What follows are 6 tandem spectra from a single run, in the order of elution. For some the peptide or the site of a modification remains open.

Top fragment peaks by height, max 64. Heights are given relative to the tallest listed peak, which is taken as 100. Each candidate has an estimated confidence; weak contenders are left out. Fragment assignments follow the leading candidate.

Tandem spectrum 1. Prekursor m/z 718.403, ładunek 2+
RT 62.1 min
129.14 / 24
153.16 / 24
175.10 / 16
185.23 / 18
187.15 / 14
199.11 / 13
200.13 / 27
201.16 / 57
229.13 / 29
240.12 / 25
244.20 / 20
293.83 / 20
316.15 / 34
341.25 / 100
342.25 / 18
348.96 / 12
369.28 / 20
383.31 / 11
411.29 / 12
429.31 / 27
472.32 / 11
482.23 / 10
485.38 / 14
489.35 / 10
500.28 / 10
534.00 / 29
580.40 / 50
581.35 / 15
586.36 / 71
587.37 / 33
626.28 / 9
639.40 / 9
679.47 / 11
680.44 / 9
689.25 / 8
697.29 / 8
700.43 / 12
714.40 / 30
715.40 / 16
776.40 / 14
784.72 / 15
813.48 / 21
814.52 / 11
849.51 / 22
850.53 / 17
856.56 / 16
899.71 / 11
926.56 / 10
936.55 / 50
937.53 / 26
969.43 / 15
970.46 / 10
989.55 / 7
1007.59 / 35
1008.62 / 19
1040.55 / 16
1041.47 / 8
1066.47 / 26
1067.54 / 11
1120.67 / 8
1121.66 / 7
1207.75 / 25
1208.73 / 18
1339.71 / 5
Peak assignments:
129.14	y1-H2O
201.16	a2
229.13	b2
244.20	y2
316.15	b3
341.25	y3
411.29	b4-H2O
429.31	b4
472.32	a5
482.23	b5-H2O
500.28	b5
580.40	y6
581.35	y6 iso1
626.28	b7-H2O
679.47	y7
849.51	y9
856.56	b9
936.55	y10
937.53	y10 iso1
989.55	y11-H2O
1007.59	y11
1008.62	y11 iso1
1120.67	y12
1121.66	y12 iso1
1207.75	y13
1208.73	y13 iso1
Candidates, best first:
1. PMSLASGLVPAAPPK (confidence 0.99)
Bonds covered: 9 of 14; Species: Homo sapiens

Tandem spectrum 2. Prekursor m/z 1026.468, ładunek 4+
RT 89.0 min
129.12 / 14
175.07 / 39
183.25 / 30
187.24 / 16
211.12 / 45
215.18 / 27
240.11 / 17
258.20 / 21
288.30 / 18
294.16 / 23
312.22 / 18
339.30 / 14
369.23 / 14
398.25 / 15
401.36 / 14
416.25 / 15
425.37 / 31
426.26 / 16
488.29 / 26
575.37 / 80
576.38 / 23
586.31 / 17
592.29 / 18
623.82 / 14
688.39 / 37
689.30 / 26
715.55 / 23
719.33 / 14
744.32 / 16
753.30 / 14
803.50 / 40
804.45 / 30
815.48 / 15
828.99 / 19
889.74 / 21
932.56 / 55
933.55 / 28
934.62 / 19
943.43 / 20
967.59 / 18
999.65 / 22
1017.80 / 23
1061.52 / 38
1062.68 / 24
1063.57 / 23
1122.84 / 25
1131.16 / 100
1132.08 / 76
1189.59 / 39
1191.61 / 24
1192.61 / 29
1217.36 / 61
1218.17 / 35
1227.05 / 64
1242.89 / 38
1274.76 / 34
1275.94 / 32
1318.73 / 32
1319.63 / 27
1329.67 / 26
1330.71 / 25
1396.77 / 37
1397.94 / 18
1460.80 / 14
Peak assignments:
175.07	y1
187.24	a2
215.18	b2
288.30	y2
294.16	b3-H2O
312.22	b3
401.36	y3
425.37	b4
488.29	y4
575.37	y5
576.38	y5 iso1
688.39	y6
803.50	y7
932.56	y8
933.55	y8 iso1
967.59	b9
1061.52	y9
1062.68	y9 iso1
1131.16	y19 2+
1189.59	y10
1217.36	y21 2+
1274.76	y22 2+
1318.73	y11
1319.63	y11 iso1
1329.67	y23-H2O 2+
Candidates, best first:
1. LTPLPEDNSMNVDQDGDPSDRMEVQEQEEDISSLIR at M+1 (confidence 0.70)
2. LTPLPEDNSMNVDQ[Deamidated]DGDPSDRMEVQEQEEDISSLIR (confidence 0.10)
The extra dalton could be deamidation or an isotope peak.

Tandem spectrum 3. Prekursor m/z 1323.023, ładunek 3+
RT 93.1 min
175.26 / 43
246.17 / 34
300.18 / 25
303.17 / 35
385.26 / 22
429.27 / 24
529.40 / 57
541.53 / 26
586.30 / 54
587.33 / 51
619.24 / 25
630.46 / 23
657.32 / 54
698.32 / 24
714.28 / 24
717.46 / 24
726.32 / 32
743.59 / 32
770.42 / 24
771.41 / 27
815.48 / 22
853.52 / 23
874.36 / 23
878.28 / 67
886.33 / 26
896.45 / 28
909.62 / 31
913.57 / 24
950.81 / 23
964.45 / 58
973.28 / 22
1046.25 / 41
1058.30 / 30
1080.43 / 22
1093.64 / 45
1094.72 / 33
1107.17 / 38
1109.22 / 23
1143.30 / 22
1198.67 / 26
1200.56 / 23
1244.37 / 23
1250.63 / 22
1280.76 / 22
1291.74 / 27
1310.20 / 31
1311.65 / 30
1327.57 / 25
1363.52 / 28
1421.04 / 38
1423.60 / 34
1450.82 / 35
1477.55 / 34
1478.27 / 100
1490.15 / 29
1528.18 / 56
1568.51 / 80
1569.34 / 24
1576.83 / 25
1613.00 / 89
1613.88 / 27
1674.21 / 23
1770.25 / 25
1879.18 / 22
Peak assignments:
175.26	y1
300.18	b3
303.17	y2
429.27	b4
529.40	y4
630.46	b6
657.32	y5
726.32	b7-NH3
743.59	b7
770.42	y6
853.52	y15 2+
896.45	b9-NH3
913.57	b9
1093.64	y9
1094.72	y9 iso1
1200.56	y21 2+
1421.04	y26 2+
1478.27	y27 2+
1528.18	y28 2+
1568.51	y29-H2O 2+ or b16
1613.00	y30 2+
1770.25	y33 2+
Candidates, best first:
1. GELESNLAVVNGANISVIQHESPADVQ[Deamidated]TPLIIQPEQR (confidence 0.50)
2. GELESNLAVVN[Deamidated]GANISVIQHESPADVQTPLIIQPEQR (confidence 0.20)
3. GELESNLAVVNGANISVIQHESPADVQTPLIIQPEQR at M+1 (confidence 0.05)

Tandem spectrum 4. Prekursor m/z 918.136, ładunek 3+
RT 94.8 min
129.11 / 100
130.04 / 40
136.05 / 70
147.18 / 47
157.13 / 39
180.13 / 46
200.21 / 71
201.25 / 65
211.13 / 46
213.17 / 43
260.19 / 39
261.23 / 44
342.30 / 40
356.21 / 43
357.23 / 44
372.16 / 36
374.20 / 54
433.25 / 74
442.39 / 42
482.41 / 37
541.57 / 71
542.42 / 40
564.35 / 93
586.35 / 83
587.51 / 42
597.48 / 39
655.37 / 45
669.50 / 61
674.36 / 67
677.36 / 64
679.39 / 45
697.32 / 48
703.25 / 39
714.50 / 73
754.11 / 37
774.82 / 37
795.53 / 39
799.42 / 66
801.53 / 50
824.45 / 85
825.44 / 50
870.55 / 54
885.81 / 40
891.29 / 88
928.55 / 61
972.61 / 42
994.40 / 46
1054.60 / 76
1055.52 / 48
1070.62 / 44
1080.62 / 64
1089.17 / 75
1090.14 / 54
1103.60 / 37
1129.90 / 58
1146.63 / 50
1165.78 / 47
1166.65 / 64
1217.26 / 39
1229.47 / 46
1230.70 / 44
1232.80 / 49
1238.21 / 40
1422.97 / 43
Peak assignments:
157.13	y1-H2O or b3 2+
200.21	b2
433.25	y4
442.39	b4
564.35	y5
677.36	y6
799.42	b7
824.45	y7
825.44	y7 iso1
928.55	b8
994.40	y9
Candidates, best first:
1. KAIELLMETAEVEQNGGLFIMNGSR at M+2 (confidence 0.98)
Bonds covered: 9 of 24; Species: Homo sapiens

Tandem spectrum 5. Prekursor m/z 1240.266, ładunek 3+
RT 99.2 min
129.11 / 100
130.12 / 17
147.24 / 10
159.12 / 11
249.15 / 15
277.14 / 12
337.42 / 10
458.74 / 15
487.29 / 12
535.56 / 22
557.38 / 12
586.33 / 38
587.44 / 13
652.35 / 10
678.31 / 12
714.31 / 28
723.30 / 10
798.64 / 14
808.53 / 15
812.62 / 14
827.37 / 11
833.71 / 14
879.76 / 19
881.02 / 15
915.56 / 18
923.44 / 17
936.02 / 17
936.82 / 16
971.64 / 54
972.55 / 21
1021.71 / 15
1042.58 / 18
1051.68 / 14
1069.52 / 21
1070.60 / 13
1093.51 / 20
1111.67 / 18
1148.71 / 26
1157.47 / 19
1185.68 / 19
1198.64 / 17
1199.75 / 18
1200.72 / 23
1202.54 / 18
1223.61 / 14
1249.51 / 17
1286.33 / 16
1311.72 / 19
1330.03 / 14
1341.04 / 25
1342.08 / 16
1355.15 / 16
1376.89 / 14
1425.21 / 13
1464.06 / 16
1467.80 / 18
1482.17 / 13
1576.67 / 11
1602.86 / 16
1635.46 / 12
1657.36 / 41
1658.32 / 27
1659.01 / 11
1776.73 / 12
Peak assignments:
129.11	y1-H2O
147.24	y1
249.15	a2
277.14	b2
652.35	y5
879.76	b16 2+
936.02	b17 2+
971.64	b18 2+
1042.58	y8-NH3
1093.51	b20 2+
1330.03	b24 2+
1341.04	y23 2+
1602.86	b15-H2O
1657.36	y29 2+
1776.73	y14
Candidates, best first:
1. YLKPSGNMFPTIGDVHLAPFTDEQLYMEQFTK at M+1 (confidence 0.40)
2. YLKPSGNMFPTIGDVHLAPFTDEQ[Deamidated]LYMEQFTK (confidence 0.20)
The extra dalton could be deamidation or an isotope peak.

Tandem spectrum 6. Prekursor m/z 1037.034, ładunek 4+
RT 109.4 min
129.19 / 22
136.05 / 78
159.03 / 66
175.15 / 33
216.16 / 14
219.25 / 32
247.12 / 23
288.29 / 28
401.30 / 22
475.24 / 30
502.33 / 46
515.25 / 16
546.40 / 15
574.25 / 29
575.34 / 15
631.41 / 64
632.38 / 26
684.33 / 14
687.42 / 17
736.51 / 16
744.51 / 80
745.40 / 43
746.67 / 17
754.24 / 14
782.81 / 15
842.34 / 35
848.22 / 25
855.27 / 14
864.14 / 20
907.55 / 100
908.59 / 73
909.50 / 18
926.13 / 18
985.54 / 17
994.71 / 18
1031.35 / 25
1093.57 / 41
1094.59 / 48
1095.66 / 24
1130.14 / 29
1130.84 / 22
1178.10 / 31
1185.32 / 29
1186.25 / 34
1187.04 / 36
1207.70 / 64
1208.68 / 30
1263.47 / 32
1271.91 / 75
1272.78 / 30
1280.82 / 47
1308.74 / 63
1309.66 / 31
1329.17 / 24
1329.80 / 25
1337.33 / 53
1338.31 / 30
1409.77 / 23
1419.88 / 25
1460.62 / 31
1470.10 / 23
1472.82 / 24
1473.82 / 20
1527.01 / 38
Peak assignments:
136.05	imm. Y
159.03	imm. W
175.15	y1
219.25	a2
247.12	b2
288.29	y2
401.30	y3
475.24	b4
502.33	y4
574.25	b5
575.34	b5 iso1
631.41	y5
632.38	y5 iso1
687.42	b6
736.51	y11 2+
744.51	y6
745.40	y6 iso1
907.55	y7
908.59	y7 iso1
1031.35	b18 2+
1093.57	y8
1130.14	b20 2+
1187.04	b21 2+
1207.70	y9
1208.68	y9 iso1
1271.91	b23-H2O 2+
1280.82	b23 2+
1308.74	y10
1309.66	y10 iso1
1337.33	b24 2+
1409.77	b25-H2O 2+
Candidates, best first:
1. VFNNVLLQQTQHLDSHGEPTITSLYTNWYLETLLR at M+1 (confidence 0.70)
2. VFNNVLLQQTQHLDSHGEPTITSLYTN[Deamidated]WYLETLLR (confidence 0.05)

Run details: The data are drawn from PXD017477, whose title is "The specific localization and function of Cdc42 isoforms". The sample under study is from Homo sapiens. Experimental condition: strain: HEK; material: cell lysate; extract: GFP-Trap immunoprecipitation, on-bead trypsin/LysC digest; time: 2 days after transfection. The digesting enzyme was trypsin. Instrument = Orbitrap Fusion; fragmentation = HCD. Low-resolution MS/MS; allow 0.5 m/z on fragment masses.